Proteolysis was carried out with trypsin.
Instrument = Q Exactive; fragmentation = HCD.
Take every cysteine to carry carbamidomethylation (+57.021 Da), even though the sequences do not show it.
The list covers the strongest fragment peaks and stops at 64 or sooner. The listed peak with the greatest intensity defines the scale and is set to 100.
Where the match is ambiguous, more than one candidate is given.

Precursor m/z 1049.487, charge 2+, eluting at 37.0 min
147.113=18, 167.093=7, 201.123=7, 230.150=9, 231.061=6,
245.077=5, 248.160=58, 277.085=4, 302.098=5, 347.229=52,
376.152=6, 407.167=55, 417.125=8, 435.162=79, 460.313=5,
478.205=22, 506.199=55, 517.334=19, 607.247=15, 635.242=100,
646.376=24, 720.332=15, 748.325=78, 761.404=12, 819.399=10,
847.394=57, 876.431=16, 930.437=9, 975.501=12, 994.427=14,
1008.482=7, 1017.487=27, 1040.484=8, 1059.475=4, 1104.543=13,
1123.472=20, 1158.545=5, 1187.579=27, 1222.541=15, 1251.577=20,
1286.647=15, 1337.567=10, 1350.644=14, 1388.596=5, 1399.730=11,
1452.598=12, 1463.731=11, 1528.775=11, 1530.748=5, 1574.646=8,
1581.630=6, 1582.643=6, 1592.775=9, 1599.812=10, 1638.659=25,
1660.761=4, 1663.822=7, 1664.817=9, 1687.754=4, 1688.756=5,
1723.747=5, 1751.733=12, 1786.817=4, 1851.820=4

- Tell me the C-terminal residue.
  Lysine (K)

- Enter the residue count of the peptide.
  19 amino acid residues.

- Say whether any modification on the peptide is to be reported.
  Yes, it carries cyclisation to pyroglutamate on the N-terminus and oxidation on M9.

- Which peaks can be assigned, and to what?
  y1 +K at 147.11, y2 +T at 248.16, y3 +V at 347.23, y4 +I at 460.31, y5 +G at 517.33, y6 +E at 646.38, y7 +D at 761.40, y8 +D at 876.43, y9 +V at 975.50, y10 +E at 1104.54, y11 +M[+15.9949] at 1251.58, y12 +V at 1350.64, y13 +L at 1463.73, y14 +E at 1592.78, y15 +A at 1663.82, b4 at 435.16, b5 +A at 506.20, b6 +E at 635.24, b7 +L at 748.33, b8 +V at 847.39, b9 +M[+15.9949] at 994.43, b10 +E at 1123.47, b11 +V at 1222.54, b12 +D at 1337.57, b13 +D at 1452.60, b14 +E at 1581.63, b15 +G at 1638.66, b16 +I at 1751.73, y2-18 at 230.15, y11-64 at 1187.58, y12-64 at 1286.65, y13-64 at 1399.73, y14-64 at 1528.78, y15-64 at 1599.81, b9-64 at 930.44, b10-64 at 1059.48, b11-64 at 1158.55, b13-64 at 1388.60, b16-64 at 1687.75, b17-64 at 1786.82, a4 at 407.17, a5 at 478.21, a6 at 607.25, a7 at 720.33, a8 at 819.40, a16 at 1723.75, parent-64^2+ at 1017.49, parent-18^2+ at 1040.48, internal VT at 201.12, internal DD at 231.06, internal DE at 245.08, internal M[+15.9949]E at 277.09, internal DEG at 302.10, internal VM[+15.9949]E at 376.15, internal DDEG at 417.13, b14 isotope at 1582.64, y15 isotope at 1664.82, b16-64 isotope at 1688.76

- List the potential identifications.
  [-17.0265]-QEGHAELVM[+15.9949]EVDDEGIVTK
Reliability: near certain, 99%

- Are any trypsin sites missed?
  None were missed.

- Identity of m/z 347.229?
  Ion y3 is the peak at m/z 347.229: the last 3 residues (VTK), charge 1+.